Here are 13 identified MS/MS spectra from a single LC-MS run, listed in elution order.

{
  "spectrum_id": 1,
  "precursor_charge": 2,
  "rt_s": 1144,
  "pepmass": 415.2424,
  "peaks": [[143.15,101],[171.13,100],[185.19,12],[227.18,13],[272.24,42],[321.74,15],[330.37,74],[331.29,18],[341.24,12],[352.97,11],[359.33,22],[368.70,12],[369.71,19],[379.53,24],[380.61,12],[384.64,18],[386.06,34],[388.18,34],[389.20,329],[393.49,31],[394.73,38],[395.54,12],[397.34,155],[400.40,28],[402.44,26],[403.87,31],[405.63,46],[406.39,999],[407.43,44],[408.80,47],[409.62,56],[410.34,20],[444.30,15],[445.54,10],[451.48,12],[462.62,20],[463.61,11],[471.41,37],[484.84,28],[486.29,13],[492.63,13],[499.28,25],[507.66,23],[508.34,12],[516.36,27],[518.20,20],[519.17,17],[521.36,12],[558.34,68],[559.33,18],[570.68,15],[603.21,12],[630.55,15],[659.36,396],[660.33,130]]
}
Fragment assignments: 406.39 [precursor-18(2+)], 659.36 [y7], 660.33 [y7+i], 143.15 [a2], 171.13 [b2], 330.37 [y7(2+)], 558.34 [y6], 272.24 [b3], 471.41 [y5], 359.33 [b4], 559.33 [y6+i]
Putative IDs:
1. GITSPVAGK - 0.90
Calculated mass: 828.4705 Da; Order not shown by the fragments: G1-I2, P5-K9

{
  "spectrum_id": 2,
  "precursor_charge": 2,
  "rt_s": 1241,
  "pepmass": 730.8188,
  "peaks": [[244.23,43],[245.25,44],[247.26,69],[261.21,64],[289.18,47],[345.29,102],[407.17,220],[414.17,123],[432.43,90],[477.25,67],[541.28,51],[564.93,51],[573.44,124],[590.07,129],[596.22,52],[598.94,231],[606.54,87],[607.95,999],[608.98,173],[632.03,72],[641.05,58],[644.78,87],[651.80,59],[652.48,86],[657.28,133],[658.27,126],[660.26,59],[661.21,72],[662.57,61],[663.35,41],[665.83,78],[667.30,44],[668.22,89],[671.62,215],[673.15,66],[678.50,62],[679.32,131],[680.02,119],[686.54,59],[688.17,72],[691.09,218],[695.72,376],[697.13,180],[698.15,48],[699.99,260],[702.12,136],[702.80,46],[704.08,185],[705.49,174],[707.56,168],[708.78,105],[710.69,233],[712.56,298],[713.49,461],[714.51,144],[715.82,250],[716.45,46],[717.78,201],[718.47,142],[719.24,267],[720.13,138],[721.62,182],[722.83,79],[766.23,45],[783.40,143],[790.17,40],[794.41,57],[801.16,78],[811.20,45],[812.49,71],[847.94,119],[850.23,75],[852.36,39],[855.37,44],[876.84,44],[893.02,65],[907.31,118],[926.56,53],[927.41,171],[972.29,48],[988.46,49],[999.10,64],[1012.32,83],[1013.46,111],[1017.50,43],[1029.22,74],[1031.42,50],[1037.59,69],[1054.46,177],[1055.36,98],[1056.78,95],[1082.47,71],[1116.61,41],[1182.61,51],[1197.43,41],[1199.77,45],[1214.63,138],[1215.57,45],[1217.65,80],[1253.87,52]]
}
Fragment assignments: 607.95 [y10(2+)], 407.17 [b3], 721.62 [precursor-18(2+)], 1054.46 [y9], 1214.63 [y10], 657.28 [y11(2+)], 414.17 [y4-18], 345.29 [y3], 1055.36 [y9+i], 432.43 [y4], 652.48 [y6], 1012.32 [b8-17], 1217.65 [b10], 812.49 [y7], 247.26 [b2], 794.41 [y7-18], 1215.57 [y10+i], 244.23 [y2], 1116.61 [b9], 1197.43 [y10-17]
Putative IDs:
1. FVC(+57.02)QNC(+57.02)GYSTPK - 0.99
Calculated mass: 1459.6224 Da; From protein: DNA repair protein RadA (radA, A0AAC9W2A8); Order not shown by the fragments: Q4-N5, G7-Y8, P11-K12

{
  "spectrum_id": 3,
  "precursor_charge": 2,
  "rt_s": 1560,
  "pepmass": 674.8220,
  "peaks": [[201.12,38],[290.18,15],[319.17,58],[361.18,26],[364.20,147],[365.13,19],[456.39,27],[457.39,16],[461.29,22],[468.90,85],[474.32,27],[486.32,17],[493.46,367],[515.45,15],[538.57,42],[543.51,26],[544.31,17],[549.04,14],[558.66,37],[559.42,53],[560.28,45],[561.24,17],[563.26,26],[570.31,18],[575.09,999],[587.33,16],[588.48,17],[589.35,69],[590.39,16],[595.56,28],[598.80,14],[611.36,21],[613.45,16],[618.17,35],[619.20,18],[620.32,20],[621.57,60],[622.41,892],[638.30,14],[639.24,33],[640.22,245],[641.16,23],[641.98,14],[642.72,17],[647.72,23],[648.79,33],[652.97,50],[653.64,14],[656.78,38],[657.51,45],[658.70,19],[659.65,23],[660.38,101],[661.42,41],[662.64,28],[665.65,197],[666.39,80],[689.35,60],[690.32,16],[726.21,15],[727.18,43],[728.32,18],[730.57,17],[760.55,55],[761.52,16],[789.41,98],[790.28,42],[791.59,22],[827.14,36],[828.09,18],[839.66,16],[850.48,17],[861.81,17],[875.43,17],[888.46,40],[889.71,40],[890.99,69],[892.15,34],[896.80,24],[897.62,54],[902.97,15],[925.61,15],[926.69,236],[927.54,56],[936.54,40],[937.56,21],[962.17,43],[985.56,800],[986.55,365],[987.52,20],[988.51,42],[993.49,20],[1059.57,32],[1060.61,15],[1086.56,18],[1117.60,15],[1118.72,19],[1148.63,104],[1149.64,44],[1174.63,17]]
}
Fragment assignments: 575.09 [y10(2+)], 985.56 [y9], 493.46 [y9(2+)], 986.55 [y9+i], 665.65 [precursor-18(2+)], 364.20 [b3], 1148.63 [y10], 660.38 [y6], 789.41 [y7], 589.35 [y5], 689.35 [b6], 560.28 [b5], 1149.64 [y10+i], 988.51 [b9], 790.28 [y7+i], 888.46 [y8], 201.12 [b2], 1059.57 [b10], 474.32 [y4], 456.39 [y4-18], 361.18 [y3], 461.29 [b4], 365.13 [b3+i], 561.24 [b5+i], 590.39 [y5+i], 690.32 [b6+i], 1060.61 [b10+i]
Putative IDs:
1. AEYPVEADLADR - 0.99
Calculated mass: 1347.6307 Da; From protein: ATPase (B2M23_06235, A0AAC9QT01); Order not shown by the fragments: A1-E2, D11-R12

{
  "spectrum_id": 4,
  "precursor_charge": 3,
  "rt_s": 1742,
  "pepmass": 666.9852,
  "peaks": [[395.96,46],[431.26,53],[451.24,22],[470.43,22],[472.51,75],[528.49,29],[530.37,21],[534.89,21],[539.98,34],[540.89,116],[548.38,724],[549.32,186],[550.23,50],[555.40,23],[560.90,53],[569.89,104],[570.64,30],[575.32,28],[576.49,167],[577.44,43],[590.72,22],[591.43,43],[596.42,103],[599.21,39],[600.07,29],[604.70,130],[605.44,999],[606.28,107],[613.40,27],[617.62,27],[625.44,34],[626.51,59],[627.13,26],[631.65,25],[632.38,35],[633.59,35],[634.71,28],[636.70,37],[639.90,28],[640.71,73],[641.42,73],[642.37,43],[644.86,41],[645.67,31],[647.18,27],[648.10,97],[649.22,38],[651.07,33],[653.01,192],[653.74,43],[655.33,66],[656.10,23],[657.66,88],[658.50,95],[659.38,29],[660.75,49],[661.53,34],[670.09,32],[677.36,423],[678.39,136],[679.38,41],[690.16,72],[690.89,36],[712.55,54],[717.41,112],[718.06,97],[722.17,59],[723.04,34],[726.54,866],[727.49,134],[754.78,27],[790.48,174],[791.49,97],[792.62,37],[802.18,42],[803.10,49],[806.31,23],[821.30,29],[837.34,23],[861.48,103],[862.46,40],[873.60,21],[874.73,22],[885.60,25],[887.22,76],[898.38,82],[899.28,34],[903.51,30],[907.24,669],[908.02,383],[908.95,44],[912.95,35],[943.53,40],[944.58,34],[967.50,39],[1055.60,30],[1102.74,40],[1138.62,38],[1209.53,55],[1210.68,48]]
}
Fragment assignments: 605.44 [b12(2+)], 726.54 [b14(2+)], 548.38 [y4], 677.36 [y5], 653.01 [b13-18(2+)], 549.32 [y4+i], 790.48 [y6], 678.39 [y5+i], 717.41 [b14-18(2+)], 569.89 [b11(2+)], 596.42 [b12-18(2+)], 861.48 [y7], 791.49 [y6+i], 1209.53 [b12], 1210.68 [b12+i], 862.46 [y7+i], 1138.62 [b11], 470.43 [b5], 451.24 [y3]
Putative IDs:
1. LLDGAHDEDTAALEPFER - 0.99
Calculated mass: 1997.9330 Da; From protein: Ribonuclease R (rnr, A0AAC9W415); Order not shown by the fragments: L1-A5, H6-A11, F16-R18

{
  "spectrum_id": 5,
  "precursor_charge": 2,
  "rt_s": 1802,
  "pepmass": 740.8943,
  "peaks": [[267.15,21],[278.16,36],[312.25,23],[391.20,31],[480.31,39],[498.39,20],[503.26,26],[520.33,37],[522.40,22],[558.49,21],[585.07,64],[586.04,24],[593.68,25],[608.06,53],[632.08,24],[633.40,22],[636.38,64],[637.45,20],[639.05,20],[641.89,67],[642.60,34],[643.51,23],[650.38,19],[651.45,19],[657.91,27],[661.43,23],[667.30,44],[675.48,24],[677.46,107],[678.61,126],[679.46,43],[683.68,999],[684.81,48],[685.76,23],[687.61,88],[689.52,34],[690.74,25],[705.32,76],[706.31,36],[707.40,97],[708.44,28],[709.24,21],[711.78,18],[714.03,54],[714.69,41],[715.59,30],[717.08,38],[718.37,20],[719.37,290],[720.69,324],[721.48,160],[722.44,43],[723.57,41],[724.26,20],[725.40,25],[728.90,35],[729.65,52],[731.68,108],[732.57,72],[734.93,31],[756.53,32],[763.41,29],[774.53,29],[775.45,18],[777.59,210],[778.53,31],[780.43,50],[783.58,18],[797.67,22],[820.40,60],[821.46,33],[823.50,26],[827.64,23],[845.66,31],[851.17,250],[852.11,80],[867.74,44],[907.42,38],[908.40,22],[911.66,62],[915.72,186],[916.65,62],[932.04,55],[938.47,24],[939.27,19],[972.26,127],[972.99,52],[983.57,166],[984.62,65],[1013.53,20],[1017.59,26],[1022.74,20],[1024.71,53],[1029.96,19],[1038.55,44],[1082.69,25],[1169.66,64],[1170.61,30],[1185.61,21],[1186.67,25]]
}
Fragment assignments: 983.57 [y8], 731.68 [precursor-18(2+)], 707.40 [y6], 984.62 [y8+i], 636.38 [y5], 820.40 [y7], 480.31 [b5-18], 821.46 [y7+i], 756.53 [b7-18], 845.66 [b8], 391.20 [y3-17], 774.53 [b7], 708.44 [y6+i], 1082.69 [y9], 661.43 [b6], 312.25 [b3], 522.40 [y4], 498.39 [b5], 637.45 [y5+i], 775.45 [b7+i]
Putative IDs:
1. TPISVYLANNNFK - 0.90
Calculated mass: 1479.7722 Da; Order not shown by the fragments: T1-I3, N10-K13

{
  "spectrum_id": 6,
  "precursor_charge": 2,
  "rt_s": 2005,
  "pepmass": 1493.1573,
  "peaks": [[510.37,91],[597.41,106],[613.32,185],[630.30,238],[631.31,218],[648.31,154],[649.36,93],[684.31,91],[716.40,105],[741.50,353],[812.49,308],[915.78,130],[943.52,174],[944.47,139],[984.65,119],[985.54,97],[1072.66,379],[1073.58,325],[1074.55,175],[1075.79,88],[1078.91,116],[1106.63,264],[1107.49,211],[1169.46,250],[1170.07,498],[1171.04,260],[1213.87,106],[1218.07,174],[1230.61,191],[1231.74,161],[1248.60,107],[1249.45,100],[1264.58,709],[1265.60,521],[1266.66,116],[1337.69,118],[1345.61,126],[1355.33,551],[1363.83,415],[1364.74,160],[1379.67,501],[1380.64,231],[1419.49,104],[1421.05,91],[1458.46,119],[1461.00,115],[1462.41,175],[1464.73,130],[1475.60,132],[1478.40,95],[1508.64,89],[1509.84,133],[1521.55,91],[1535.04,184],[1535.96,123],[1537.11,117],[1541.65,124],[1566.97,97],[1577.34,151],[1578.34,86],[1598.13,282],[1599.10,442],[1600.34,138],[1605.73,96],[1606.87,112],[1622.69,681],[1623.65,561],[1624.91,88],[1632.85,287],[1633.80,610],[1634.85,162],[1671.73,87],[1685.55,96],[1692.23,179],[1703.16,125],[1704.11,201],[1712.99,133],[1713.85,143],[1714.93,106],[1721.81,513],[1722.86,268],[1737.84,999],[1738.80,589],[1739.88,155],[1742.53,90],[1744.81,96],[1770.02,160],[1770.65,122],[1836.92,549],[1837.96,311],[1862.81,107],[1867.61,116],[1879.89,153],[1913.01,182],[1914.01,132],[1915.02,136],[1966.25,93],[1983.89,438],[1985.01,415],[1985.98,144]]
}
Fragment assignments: 1737.84 [y16], 1264.58 [y12], 1622.69 [y15], 1738.80 [y16+i], 1623.65 [y15+i], 1355.33 [y26(2+)], 1836.92 [y17], 1265.60 [y12+i], 1721.81 [b16], 1379.67 [y13], 1983.89 [y18], 1985.01 [y18+i], 1363.83 [b13], 741.50 [y7], 1837.96 [y17+i], 812.49 [y8], 1722.86 [b16+i], 1106.63 [y10], 630.30 [b6-18], 1380.64 [y13+i], 1107.49 [y10+i], 1230.61 [b12-18], 943.52 [y9], 1364.74 [b13+i], 648.31 [b6], 1879.89 [b18], 1345.61 [b13-18], 984.65 [b10-18], 1606.87 [b15], 1248.60 [b12], 597.41 [y5], 1249.45 [b12+i], 1605.73 [y15-17], 684.31 [y6], 510.37 [y4], 1508.64 [y14]
Putative IDs:
1. FEGNSIPVSAFVDNEDGTYMAGSSAYEK - 0.99
Calculated mass: 2984.3022 Da; From protein: Pyruvate:ferredoxin oxidoreductase (nifJ, A0AAC9W427); Order not shown by the fragments: F1-E2, G3-I6, P7-A10, G17-T18, A25-K28

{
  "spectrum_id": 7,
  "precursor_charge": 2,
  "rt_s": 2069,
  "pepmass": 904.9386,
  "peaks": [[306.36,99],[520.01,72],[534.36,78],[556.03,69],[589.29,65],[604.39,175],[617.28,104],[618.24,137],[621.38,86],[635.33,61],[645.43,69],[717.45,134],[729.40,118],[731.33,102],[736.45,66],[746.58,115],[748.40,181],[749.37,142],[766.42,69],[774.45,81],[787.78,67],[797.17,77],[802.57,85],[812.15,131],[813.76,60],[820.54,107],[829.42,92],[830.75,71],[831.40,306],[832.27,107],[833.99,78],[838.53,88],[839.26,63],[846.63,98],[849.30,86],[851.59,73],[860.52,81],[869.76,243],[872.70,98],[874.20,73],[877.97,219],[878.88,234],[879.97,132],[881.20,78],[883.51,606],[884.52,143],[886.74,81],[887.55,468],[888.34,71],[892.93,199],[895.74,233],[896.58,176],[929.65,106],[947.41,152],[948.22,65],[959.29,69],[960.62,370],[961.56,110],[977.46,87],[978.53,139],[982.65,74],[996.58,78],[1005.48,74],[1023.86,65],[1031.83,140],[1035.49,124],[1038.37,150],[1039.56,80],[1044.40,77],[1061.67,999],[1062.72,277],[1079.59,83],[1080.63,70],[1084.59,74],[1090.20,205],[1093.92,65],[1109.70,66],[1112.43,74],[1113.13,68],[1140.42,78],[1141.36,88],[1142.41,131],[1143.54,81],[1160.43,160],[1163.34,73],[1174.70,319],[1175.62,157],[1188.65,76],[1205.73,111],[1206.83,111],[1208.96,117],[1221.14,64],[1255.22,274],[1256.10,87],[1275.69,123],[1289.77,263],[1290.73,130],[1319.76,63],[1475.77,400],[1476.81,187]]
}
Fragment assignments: 1061.67 [y9], 1475.77 [y13], 960.62 [y8], 1174.70 [y10], 831.40 [y7 or b7-18], 1062.72 [y9+i], 1289.77 [y11], 1476.81 [y13+i], 748.40 [b6], 604.39 [y5], 1175.62 [y10+i], 978.53 [b8], 717.45 [y6], 812.15 [y14(2+)], 1290.73 [y11+i], 1205.73 [b10], 961.56 [y8+i], 617.28 [b5-18], 849.30 [b7], 1188.65 [b10-17], 645.43 [y11(2+)], 1319.76 [b11], 635.33 [b5]
Putative IDs:
1. WFGEDITENINTELK - 0.99
Calculated mass: 1807.8628 Da; From protein: Basic amino acid ABC transporter substrate-binding protein (B2M23_17540, A0AAC9W4E4); Order not shown by the fragments: G3-E4, T12-K15

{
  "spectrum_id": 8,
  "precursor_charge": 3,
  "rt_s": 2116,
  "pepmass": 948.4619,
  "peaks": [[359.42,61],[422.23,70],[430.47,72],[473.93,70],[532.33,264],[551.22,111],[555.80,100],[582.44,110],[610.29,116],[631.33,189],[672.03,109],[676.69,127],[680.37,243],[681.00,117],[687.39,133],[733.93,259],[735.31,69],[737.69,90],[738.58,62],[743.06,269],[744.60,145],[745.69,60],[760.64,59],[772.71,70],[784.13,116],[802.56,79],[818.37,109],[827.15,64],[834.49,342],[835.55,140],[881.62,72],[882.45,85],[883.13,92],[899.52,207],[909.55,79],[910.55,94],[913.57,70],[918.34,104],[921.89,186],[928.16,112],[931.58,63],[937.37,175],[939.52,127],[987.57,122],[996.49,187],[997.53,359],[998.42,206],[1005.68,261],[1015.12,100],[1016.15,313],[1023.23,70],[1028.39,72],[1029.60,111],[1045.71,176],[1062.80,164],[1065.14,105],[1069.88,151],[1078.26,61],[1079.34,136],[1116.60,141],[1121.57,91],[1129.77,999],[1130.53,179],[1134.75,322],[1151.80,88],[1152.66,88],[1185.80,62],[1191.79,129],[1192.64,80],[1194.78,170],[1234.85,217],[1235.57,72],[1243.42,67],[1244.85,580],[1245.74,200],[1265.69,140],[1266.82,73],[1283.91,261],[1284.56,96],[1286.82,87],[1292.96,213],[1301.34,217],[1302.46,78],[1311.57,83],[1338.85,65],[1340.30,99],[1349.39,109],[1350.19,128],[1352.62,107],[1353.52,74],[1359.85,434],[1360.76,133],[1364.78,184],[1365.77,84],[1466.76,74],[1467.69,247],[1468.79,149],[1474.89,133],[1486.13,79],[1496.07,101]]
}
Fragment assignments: 1129.77 [y20(2+)], 1244.85 [y22(2+)], 1359.85 [y12], 834.49 [y7], 1134.75 [b20-18(2+)], 743.06 [b13(2+)], 1005.68 [b18(2+)], 733.93 [b13-18(2+)], 680.37 [y12(2+)], 1301.34 [y23(2+)], 835.55 [y7+i], 1079.34 [b19(2+)], 1474.89 [y13], 687.39 [y6], 1360.76 [y12+i], 1191.79 [y10], 1349.39 [b24(2+) or y24-18(2+)], 1340.30 [b24-18(2+)], 1192.64 [y10+i], 802.56 [y14(2+)], 1466.76 [b13-18], 1235.57 [y22-18(2+)], 430.47 [y4], 931.58 [y16-18(2+)], 359.42 [y3]
Putative IDs:
1. QNITEPSGHYLEDPAEDLFEQAVLK - 0.99
Calculated mass: 2842.3661 Da; Order not shown by the fragments: Q1-N2, T4-E5, P6-L11, P14-A15, E16-L18, E20-Q21, V23-K25

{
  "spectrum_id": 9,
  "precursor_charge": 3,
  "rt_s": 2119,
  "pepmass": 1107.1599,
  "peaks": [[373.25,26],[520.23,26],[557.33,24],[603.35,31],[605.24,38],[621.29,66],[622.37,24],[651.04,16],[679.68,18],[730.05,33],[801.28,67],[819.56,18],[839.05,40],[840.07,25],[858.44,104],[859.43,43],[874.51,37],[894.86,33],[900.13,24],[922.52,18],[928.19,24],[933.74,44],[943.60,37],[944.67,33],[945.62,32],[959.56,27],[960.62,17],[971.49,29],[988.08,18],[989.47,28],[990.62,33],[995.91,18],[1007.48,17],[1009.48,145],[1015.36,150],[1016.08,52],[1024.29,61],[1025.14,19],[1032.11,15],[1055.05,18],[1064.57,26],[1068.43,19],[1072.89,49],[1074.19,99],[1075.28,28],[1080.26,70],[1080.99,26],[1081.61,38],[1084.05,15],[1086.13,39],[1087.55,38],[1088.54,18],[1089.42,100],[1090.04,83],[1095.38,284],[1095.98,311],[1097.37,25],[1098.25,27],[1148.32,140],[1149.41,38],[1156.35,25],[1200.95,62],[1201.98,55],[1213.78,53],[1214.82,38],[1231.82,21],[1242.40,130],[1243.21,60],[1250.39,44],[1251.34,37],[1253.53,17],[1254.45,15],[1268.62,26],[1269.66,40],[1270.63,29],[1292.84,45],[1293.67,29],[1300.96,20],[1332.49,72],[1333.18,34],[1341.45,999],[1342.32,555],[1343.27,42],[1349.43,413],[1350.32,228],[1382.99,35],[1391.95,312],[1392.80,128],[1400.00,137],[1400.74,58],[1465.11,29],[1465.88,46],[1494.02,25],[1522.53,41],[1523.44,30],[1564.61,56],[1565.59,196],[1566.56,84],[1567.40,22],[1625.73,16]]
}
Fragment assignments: 1341.45 [y27(2+)], 1391.95 [y28(2+)], 1015.36 [y31(3+) or y21-18(2+)], 1009.48 [y31-18(3+) or y31-17(3+)], 1148.32 [y23(2+)], 1242.40 [y25(2+)], 858.44 [y8], 1213.78 [y24(2+)], 859.43 [y8+i], 839.05 [y17(2+)], 1087.55 [y10], 874.51 [y18(2+)], 959.56 [y9], 520.23 [b5-18], 557.33 [y5], 1088.54 [y10+i], 960.62 [y9+i]
Putative IDs:
1. EFGGM(+15.99)TPTGMTFGELASMTGGGVQTPGFMGHGR - 0.95
Calculated mass: 3318.4566 Da; Order not shown by the fragments: E1-M5, P7-T8, T11-L15, S17-V23, P26-F28, M29-R33

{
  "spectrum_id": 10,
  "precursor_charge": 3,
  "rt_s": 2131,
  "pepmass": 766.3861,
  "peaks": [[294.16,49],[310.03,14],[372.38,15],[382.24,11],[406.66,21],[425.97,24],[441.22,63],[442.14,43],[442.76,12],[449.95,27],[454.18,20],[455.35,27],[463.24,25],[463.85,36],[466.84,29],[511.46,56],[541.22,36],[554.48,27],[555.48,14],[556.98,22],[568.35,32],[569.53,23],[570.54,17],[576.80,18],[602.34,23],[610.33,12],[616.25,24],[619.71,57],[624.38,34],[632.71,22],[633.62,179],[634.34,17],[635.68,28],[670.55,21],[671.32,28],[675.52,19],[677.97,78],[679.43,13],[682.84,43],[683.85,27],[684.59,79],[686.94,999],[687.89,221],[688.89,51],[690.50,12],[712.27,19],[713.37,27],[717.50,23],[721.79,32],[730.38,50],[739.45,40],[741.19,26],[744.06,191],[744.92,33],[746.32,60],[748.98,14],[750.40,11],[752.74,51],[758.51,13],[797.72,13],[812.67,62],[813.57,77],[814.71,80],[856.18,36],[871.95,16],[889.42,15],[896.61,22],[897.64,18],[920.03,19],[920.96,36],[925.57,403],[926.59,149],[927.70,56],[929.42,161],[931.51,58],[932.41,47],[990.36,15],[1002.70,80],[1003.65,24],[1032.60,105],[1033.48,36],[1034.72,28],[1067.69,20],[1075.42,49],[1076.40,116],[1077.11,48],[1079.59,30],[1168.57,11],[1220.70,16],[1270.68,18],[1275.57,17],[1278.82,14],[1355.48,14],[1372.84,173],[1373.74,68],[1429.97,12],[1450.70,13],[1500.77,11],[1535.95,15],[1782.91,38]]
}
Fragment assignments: 686.94 [y11(2+)], 925.57 [b9], 633.62 [b12(2+)], 1372.84 [y11], 929.42 [b17(2+)], 926.59 [b9+i], 1076.40 [b19(2+)], 1032.60 [y8], 1002.70 [b18(2+)], 814.71 [b15(2+)], 1373.74 [y11+i], 812.67 [b8], 931.51 [y7], 294.16 [y2], 1033.48 [y8+i], 568.35 [b6], 1079.59 [b11], 670.55 [y5]
Putative IDs:
1. GEGKPVLMIPGWTC(+57.02)TTQFFK - 0.99
Calculated mass: 2296.1384 Da; From protein: Alpha/beta hydrolase (B2M23_19705, A0AAC9QY62); Order not shown by the fragments: G1-V6, L7-M8, P10-G11, C14-T15, T16-Q17

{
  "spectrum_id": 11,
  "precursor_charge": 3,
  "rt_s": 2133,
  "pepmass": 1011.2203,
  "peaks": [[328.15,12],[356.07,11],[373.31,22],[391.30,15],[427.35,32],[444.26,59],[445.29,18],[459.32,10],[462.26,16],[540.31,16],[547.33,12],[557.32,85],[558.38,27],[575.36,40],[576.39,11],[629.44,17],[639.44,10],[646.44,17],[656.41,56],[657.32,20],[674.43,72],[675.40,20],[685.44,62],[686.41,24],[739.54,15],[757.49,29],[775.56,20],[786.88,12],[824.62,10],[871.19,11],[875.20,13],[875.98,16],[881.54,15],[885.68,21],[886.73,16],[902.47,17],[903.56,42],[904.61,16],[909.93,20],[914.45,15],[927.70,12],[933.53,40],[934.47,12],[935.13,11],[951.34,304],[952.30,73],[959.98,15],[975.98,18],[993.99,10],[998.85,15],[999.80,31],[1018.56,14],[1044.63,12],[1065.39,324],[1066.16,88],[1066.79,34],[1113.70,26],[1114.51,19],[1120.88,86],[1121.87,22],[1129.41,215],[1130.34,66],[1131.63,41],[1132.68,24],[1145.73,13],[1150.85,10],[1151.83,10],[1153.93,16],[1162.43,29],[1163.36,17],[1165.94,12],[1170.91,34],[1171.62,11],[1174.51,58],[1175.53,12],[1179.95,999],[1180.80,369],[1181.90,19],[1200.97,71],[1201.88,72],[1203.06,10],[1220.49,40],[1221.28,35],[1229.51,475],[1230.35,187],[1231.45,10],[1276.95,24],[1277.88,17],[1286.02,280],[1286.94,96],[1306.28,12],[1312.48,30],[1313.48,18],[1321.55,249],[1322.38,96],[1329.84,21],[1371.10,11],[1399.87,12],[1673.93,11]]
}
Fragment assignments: 1179.95 [y22(2+)], 1229.51 [y23(2+)], 1065.39 [y20(2+)], 951.34 [y18(2+)], 1286.02 [y24(2+)], 1321.55 [y25(2+)], 1129.41 [y21(2+)], 1120.88 [y21-17(2+)], 557.32 [b6-18], 674.43 [b7], 685.44 [y6], 444.26 [b5-18], 656.41 [b7-18], 903.56 [b9], 1131.63 [b11], 575.36 [b6], 757.49 [b8-18], 558.38 [b6-18+i], 1113.70 [b11-18], 686.41 [y6+i], 1132.68 [b11+i], 1276.95 [y24-18(2+)], 373.31 [b4-18], 775.56 [b8], 675.40 [b7+i], 657.32 [b7-18+i], 1114.51 [b11-18+i], 445.29 [b5-18+i], 904.61 [b9+i], 576.39 [b6+i]
Putative IDs:
1. SFGVALVTQDIPGVAVIIGEHKDPEQLAK - 0.99
Calculated mass: 3030.6390 Da; From protein: CO-methylating acetyl-CoA synthase (acsB, A0AAC9W319); Order not shown by the fragments: S1-V4, D10-I11, P12-D23, P24-K29

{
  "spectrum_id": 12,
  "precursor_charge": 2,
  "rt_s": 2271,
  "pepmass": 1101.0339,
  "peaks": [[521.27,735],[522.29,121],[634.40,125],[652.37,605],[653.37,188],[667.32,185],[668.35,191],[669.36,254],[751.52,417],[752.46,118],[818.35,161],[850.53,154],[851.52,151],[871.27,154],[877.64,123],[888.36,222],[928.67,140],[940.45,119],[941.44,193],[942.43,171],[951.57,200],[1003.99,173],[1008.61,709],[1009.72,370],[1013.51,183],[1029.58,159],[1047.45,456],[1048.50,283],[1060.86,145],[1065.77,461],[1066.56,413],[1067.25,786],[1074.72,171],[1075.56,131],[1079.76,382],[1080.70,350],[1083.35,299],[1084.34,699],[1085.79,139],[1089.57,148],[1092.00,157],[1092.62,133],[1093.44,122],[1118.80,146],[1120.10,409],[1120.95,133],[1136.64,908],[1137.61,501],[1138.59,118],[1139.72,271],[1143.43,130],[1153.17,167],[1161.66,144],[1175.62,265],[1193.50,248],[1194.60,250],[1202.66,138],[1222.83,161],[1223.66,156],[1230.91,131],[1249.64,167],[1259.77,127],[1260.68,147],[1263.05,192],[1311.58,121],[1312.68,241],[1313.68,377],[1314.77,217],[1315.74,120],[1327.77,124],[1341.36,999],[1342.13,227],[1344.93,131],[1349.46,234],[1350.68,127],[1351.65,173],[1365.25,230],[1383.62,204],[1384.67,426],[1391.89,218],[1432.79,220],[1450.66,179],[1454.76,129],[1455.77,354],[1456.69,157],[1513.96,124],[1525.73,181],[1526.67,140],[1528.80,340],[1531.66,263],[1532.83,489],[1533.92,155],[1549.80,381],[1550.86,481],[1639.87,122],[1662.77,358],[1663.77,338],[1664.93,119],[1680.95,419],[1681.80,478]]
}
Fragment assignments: 1136.64 [y12], 521.27 [y5], 1008.61 [y10], 652.37 [y6], 1137.61 [y12+i], 1681.80 [b17+i], 1065.77 [b10], 1047.45 [b10-18], 1680.95 [b17], 751.52 [y7], 1079.76 [y11], 1549.80 [b16], 1009.72 [y10+i], 1662.77 [b17-18], 1663.77 [b17-18+i], 1048.50 [b10-18+i], 1175.62 [b12-18], 1193.50 [b12], 1432.79 [b15-18], 951.57 [y9], 653.37 [y6+i], 1450.66 [b15], 1351.65 [b14], 1249.64 [y13], 1092.00 [precursor-18(2+)], 850.53 [y8], 634.40 [y6-18], 522.29 [y5+i], 752.46 [y7+i]
Putative IDs:
1. GLAEMFDSTIGAGTVVMPYGGK - 0.90
Calculated mass: 2200.0544 Da; Order not shown by the fragments: G1-T9, P18-K22

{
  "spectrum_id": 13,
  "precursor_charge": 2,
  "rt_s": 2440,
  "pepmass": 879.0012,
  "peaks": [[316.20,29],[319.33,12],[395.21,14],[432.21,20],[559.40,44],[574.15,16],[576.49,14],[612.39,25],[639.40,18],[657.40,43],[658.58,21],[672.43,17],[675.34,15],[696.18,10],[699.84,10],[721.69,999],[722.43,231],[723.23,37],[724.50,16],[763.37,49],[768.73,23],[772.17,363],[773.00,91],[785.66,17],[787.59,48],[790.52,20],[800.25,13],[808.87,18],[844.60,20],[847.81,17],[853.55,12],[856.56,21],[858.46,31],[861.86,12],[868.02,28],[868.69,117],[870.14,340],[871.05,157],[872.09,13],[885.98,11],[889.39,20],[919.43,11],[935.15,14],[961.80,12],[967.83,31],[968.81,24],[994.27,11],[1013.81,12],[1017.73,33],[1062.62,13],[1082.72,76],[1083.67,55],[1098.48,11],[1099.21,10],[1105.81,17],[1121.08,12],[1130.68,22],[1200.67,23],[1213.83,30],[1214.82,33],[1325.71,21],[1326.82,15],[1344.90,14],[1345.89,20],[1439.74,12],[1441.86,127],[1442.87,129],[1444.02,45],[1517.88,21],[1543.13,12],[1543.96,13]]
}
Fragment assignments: 721.69 [y13(2+)], 772.17 [y14(2+)], 870.14 [precursor-18(2+)], 1442.87 [y13+i], 1441.86 [y13], 868.69 [y8], 1082.72 [y10], 1083.67 [y10+i], 657.40 [b6-18], 967.83 [y9], 1213.83 [y11], 316.20 [b3], 968.81 [y9+i], 1325.71 [b12], 790.52 [b7]
Putative IDs:
1. TLTPMMDVPIILLTAK - 0.99
Calculated mass: 1755.9879 Da; From protein: Stage 0 sporulation protein A homolog (B2M23_14090, A0AAC9W3T0); Order not shown by the fragments: T1-L2, P4-M5, P9-L12, L13-K16

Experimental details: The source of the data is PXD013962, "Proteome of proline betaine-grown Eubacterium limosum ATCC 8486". The specimen is from Eubacterium limosum. Recorded for this sample: strain: ATCC 8486; material: cells; medium: defined medium with 50 mM proline betaine; treatment: growth substrate proline betaine. The protein sample was treated with trypsin for digestion. Instrument for these spectra: Orbitrap Fusion. MS2 resolution: low (0.5 m/z tolerance).